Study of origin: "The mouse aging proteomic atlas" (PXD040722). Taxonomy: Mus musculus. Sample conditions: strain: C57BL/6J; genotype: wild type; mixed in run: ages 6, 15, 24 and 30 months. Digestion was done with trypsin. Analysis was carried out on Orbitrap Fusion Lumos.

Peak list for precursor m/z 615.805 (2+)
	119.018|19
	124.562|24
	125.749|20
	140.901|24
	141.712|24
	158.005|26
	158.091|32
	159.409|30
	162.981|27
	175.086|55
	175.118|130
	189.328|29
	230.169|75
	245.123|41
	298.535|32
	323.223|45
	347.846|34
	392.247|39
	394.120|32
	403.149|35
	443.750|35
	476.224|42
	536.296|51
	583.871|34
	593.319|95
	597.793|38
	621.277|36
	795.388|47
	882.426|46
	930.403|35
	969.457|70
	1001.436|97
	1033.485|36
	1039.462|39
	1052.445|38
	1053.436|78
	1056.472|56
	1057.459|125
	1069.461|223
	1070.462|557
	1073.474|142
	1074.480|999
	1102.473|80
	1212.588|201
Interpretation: [TMTpro]-SGSGW[Oxidation]SSSR
Confidence in the match: 0.90
Mods: a TMTpro tag on the N-terminus and oxidation on W5
Formula: C44[13C]7H80N14[15N]2O19
Theoretical neutral mass: 1229.5961 Da
Intensity explained: 15%
Bond coverage: 7 of 8
Observed mass: 1229.595 Da
Residues whose order the peaks leave open: G2-S3
Ion assignments:
ion	m/z
y1-NH3	158.09
y1	175.12
y2-NH3	245.12
b1	392.25
b3	536.30
b4	593.32
b5	795.39
b6	882.43
b7	969.46
b8	1056.47